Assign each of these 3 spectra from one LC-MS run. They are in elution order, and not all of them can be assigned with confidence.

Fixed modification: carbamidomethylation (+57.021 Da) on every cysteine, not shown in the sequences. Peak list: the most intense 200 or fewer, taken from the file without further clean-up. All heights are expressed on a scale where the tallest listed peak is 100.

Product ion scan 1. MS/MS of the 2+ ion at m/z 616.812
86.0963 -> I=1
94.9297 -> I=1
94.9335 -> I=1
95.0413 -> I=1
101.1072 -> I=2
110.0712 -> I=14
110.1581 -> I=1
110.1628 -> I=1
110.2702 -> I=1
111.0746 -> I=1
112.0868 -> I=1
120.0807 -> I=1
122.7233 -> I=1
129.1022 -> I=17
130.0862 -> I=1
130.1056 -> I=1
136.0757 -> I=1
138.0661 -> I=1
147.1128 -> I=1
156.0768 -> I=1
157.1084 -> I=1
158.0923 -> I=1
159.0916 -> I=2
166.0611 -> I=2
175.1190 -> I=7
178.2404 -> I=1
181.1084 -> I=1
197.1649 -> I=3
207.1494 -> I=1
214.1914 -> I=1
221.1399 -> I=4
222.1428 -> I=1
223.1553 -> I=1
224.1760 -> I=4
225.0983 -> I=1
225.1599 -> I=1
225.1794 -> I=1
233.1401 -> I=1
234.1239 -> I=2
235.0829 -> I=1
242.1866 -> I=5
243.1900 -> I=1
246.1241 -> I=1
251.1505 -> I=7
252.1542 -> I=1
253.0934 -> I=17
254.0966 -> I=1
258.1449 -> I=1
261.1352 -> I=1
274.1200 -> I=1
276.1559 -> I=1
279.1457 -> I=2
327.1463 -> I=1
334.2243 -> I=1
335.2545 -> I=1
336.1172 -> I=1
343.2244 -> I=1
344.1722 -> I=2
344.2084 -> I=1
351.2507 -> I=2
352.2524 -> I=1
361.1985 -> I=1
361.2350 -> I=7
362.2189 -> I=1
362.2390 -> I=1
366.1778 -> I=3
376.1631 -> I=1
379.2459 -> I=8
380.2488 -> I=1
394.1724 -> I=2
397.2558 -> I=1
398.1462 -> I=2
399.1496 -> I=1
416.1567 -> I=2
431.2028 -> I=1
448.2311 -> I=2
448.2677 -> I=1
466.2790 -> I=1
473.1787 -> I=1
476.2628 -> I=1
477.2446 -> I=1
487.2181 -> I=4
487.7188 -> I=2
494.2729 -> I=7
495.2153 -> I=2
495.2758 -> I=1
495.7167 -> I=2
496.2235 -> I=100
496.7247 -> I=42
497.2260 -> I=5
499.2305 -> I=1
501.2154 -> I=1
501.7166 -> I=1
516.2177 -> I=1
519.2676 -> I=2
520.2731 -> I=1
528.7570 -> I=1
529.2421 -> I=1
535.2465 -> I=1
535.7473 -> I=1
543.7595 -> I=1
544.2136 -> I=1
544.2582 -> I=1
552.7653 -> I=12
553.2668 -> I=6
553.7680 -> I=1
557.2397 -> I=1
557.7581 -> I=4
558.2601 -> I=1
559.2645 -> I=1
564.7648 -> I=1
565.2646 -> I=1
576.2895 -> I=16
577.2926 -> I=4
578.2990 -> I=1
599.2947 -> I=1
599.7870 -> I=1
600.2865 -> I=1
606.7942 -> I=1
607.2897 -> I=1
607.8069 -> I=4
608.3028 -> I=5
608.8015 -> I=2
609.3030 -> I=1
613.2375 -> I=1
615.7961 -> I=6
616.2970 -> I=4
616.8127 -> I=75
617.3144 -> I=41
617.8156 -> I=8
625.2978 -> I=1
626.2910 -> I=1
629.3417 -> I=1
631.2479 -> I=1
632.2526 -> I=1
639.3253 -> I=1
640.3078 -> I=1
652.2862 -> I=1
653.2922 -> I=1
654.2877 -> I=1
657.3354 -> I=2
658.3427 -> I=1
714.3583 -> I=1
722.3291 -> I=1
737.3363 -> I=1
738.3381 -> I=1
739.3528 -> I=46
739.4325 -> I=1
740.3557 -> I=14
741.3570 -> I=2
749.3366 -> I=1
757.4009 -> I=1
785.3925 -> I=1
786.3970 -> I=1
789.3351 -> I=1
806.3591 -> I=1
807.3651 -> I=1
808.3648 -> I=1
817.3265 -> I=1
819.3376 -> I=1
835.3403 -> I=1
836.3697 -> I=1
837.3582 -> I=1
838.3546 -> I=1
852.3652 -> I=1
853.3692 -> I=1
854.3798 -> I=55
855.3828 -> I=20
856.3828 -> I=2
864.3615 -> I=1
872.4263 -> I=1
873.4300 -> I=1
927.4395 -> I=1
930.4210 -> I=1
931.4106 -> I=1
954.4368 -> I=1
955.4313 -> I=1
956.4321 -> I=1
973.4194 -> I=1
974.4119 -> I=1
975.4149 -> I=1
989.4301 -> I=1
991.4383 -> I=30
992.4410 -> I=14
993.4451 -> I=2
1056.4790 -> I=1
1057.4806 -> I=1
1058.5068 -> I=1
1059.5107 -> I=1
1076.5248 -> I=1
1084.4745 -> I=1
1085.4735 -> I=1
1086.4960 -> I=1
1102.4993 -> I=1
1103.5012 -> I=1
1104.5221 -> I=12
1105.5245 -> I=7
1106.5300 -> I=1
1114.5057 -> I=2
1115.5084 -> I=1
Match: KLHDYGASWR
Certainty: confident, 99%
Mods: none; Backbone bonds with an ion: 9 of 9
Assigned peaks: 86.0963 [immonium L/I] | 101.1072 [a1] | 110.0712 [immonium H] | 112.0868 [immonium R-NH3] | 136.0757 [immonium Y] | 157.1084 [y1-H2O] | 158.0923 [y1-NH3] | 159.0916 [immonium W] | 175.1190 [y1] | 214.1914 [a2] | 223.1553 [internal-LH-CO] | 224.1760 [b2-H2O] | 225.0983 [internal-HD-CO] | 225.1599 [b2-NH3] | 225.1794 [b2-H2O iso1] | 242.1866 [b2] | 243.1900 [b2 iso1] | 246.1241 [internal-SW-CO] | 251.1505 [internal-LH] | 252.1542 [internal-LH iso1] | 253.0934 [internal-HD] | 254.0966 [internal-HD iso1] | 274.1200 [internal-SW] | 336.1172 [internal-DYG] | 344.1722 [y2-NH3] | 351.2507 [a3] | 352.2524 [a3 iso1] | 361.1985 [y2] | 361.2350 [b3-H2O] | 362.2189 [b3-NH3] | 362.2390 [b3-H2O iso1] | 366.1778 [internal-LHD] | 379.2459 [b3] | 380.2488 [b3 iso1] | 416.1567 [internal-HDY] | 431.2028 [y3-NH3] | 448.2311 [y3] | 466.2790 [a4] | 473.1787 [internal-HDYG] | 476.2628 [b4-H2O] | 477.2446 [b4-NH3] | 487.2181 [y8-H2O(2+)] | 487.7188 [y8-H2O(2+) iso1] | 494.2729 [b4] | 495.2758 [b4 iso1] | 496.2235 [y8(2+)] | 496.7247 [y8(2+) iso1] | 497.2260 [y8(2+) iso2] | 519.2676 [y4] | 520.2731 [y4 iso1] | 529.2421 [internal-LHDY] | 543.7595 [y9-H2O(2+)] | 544.2582 [y9-H2O(2+) iso1] | 552.7653 [y9(2+)] | 553.2668 [y9(2+) iso1] | 553.7680 [y9(2+) iso2] | 576.2895 [y5] | 577.2926 [y5 iso1] | 578.2990 [y5 iso2] | 607.8069 [p-H2O(2+)] | 608.3028 [p-NH3(2+)] | 608.8015 [p-NH3(2+) iso1] | 609.3030 [p-NH3(2+) iso2] | 616.8127 [p(2+)] | 617.3144 [p(2+) iso1] | 617.8156 [p(2+) iso2] | 629.3417 [a5] | 639.3253 [b5-H2O] | 640.3078 [b5-NH3] | 657.3354 [b5] | 658.3427 [b5 iso1] | 714.3583 [b6] | 722.3291 [y6-NH3] | 739.3528 [y6] | 740.3557 [y6 iso1] | 741.3570 [y6 iso2] | 757.4009 [a7] | 785.3925 [b7] | 786.3970 [b7 iso1] | 836.3697 [y7-H2O] | 837.3582 [y7-NH3] | 838.3546 [y7-NH3 iso1] | 854.3798 [y7] | 855.3828 [y7 iso1] | 856.3828 [y7 iso2] | 872.4263 [b8] | 873.4300 [b8 iso1] | 973.4194 [y8-H2O] | 974.4119 [y8-NH3] | 975.4149 [y8-NH3 iso1] | 991.4383 [y8] | 992.4410 [y8 iso1] | 993.4451 [y8 iso2] | 1058.5068 [b9] | 1104.5221 [y9] | 1105.5245 [y9 iso1] | 1106.5300 [y9 iso2]

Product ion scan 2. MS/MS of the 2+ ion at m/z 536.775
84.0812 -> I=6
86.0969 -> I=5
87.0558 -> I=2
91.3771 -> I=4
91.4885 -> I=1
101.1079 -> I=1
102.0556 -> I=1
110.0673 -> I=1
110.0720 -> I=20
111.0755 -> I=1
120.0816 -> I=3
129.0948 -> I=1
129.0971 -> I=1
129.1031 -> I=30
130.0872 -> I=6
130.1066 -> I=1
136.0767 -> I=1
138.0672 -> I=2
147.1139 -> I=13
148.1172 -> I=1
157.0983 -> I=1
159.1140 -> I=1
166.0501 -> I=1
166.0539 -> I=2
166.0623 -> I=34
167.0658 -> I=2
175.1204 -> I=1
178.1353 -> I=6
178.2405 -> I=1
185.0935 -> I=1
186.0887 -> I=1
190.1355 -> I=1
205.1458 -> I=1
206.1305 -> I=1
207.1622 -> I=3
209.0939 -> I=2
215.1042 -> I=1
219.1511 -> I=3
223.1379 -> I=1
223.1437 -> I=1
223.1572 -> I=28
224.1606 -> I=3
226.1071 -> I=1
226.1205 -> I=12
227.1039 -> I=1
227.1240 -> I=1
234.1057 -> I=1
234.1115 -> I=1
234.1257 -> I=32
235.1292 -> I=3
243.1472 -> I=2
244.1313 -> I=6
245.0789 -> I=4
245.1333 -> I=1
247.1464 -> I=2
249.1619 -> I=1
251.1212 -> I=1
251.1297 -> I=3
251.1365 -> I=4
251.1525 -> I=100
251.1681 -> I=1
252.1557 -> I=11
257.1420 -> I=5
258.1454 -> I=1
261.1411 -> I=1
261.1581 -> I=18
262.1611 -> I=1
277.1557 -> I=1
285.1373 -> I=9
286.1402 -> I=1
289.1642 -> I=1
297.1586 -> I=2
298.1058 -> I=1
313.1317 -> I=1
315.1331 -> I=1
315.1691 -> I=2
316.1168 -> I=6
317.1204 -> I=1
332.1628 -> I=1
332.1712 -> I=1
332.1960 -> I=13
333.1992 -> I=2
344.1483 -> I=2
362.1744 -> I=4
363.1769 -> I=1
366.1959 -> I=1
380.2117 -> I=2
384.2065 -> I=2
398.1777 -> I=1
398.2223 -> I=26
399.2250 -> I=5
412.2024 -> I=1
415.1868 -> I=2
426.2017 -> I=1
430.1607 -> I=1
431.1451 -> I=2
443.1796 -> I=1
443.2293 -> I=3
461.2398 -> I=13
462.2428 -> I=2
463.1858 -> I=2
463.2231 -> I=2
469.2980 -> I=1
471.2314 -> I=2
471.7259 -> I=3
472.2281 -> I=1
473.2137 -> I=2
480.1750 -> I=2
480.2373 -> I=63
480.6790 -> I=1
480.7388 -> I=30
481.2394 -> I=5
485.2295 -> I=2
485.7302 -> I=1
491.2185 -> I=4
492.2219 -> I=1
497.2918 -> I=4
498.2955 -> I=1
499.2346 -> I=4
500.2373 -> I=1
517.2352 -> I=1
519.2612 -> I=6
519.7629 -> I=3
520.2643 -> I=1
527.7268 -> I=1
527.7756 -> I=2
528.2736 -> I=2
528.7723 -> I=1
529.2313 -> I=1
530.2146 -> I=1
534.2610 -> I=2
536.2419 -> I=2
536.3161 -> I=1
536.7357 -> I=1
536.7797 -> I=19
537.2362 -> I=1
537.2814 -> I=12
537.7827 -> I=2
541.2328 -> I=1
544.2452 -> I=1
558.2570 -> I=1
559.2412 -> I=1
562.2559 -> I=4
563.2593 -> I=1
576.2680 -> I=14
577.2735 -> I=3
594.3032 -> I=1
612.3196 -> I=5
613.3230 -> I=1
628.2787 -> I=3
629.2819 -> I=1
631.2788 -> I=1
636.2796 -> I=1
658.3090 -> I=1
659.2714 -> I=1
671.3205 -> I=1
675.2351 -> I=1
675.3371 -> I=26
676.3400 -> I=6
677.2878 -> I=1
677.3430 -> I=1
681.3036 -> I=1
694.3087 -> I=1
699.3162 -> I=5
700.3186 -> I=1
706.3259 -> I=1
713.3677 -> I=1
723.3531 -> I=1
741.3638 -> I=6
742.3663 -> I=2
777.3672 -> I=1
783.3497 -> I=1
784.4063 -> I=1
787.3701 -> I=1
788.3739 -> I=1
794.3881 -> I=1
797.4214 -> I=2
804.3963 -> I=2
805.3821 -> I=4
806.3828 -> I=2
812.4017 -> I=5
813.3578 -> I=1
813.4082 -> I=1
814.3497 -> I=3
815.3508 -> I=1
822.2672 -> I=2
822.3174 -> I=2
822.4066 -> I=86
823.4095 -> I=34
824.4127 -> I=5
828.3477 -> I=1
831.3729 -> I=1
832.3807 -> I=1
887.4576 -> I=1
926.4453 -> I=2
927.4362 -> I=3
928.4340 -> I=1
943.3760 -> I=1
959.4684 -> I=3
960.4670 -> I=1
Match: LHFVDEANK
Certainty: confident, 99%
Mods: none; Backbone bonds with an ion: 8 of 8
Assigned peaks: 84.0812 [immonium K-NH3] | 86.0969 [immonium L/I] | 87.0558 [immonium N] | 101.1079 [immonium K] | 102.0556 [immonium E] | 110.0720 [immonium H] | 111.0755 [immonium H iso1] | 120.0816 [immonium F] | 129.1031 [y1-H2O] | 130.0872 [y1-NH3] | 130.1066 [y1-H2O iso1] | 147.1139 [y1] | 148.1172 [y1 iso1] | 186.0887 [internal-AN] | 215.1042 [internal-VD] | 219.1511 [internal-FV-CO] | 223.1572 [a2] | 224.1606 [a2 iso1] | 243.1472 [y2-H2O] | 244.1313 [y2-NH3] | 245.0789 [internal-DE] | 245.1333 [y2-NH3 iso1] | 247.1464 [internal-FV] | 251.1525 [b2] | 252.1557 [b2 iso1] | 257.1420 [internal-HF-CO] | 258.1454 [internal-HF-CO iso1] | 261.1581 [y2] | 262.1611 [y2 iso1] | 285.1373 [internal-HF] | 286.1402 [internal-HF iso1] | 298.1058 [internal-DEA-H2O] | 315.1331 [internal-EAN] | 315.1691 [y3-NH3] | 316.1168 [internal-DEA] | 317.1204 [internal-DEA iso1] | 332.1960 [y3] | 333.1992 [y3 iso1] | 344.1483 [internal-VDE] | 362.1744 [internal-FVD] | 363.1769 [internal-FVD iso1] | 380.2117 [b3-H2O] | 384.2065 [internal-HFV] | 398.2223 [b3] | 399.2250 [b3 iso1] | 415.1868 [internal-VDEA] | 430.1607 [internal-DEAN] | 443.2293 [y4-H2O] | 461.2398 [y4] | 462.2428 [y4 iso1] | 469.2980 [a4] | 471.2314 [y8-H2O(2+)] | 471.7259 [y8-NH3(2+)] | 472.2281 [y8-NH3(2+) iso1] | 480.2373 [y8(2+)] | 480.7388 [y8(2+) iso1] | 481.2394 [y8(2+) iso2] | 491.2185 [internal-FVDE] | 492.2219 [internal-FVDE iso1] | 497.2918 [b4] | 498.2955 [b4 iso1] | 499.2346 [internal-HFVD] | 500.2373 [internal-HFVD iso1] | 527.7756 [p-H2O(2+)] | 528.2736 [p-H2O(2+) iso1] | 528.7723 [p-H2O(2+) iso2] | 536.7797 [p(2+)] | 537.2814 [p(2+) iso1] | 537.7827 [p(2+) iso2] | 558.2570 [y5-H2O] | 559.2412 [y5-NH3] | 576.2680 [y5] | 577.2735 [y5 iso1] | 594.3032 [b5-H2O] | 612.3196 [b5] | 613.3230 [b5 iso1] | 658.3090 [y6-NH3] | 675.3371 [y6] | 676.3400 [y6 iso1] | 677.3430 [y6 iso2] | 713.3677 [a6] | 723.3531 [b6-H2O] | 741.3638 [b6] | 742.3663 [b6 iso1] | 784.4063 [a7] | 794.3881 [b7-H2O] | 804.3963 [y7-H2O] | 805.3821 [y7-NH3] | 806.3828 [y7-NH3 iso1] | 812.4017 [b7] | 813.4082 [b7 iso1] | 822.4066 [y7] | 823.4095 [y7 iso1] | 824.4127 [y7 iso2] | 926.4453 [b8] | 959.4684 [y8] | 960.4670 [y8 iso1]

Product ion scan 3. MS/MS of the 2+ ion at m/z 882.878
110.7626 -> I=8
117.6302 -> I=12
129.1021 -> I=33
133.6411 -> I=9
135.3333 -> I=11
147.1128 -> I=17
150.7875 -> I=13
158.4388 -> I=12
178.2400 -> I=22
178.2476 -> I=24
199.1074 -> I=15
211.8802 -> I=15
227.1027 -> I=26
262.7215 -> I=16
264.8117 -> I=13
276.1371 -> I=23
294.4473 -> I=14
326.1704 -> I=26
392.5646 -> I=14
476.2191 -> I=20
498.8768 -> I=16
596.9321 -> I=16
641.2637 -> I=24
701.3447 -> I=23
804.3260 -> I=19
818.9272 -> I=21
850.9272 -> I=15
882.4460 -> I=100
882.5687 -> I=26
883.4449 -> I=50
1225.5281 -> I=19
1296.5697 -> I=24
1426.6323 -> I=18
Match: M[Oxidation]KEADEQLYTDM[Oxidation]MK
Certainty: tentative, 55%
Could also be: M[Oxidation]KEADEQLYTDMM[Oxidation]K - doubtful, 30%
Assigned peaks (first sequence): 129.1021 [y1-H2O] | 147.1128 [y1] | 276.1371 [b2] | 476.2191 [b4] | 641.2637 [y5] | 804.3260 [y6] | 1296.5697 [y11-CH4SO]

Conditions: The sample is from Prevotella intermedia ATCC 25611 = DSM 20706. Conditions of this sample: strain: ATCC 25611. Digestion enzyme: trypsin. The measurements used Orbitrap Fusion Lumos as the mass spectrometer and HCD for fragmentation.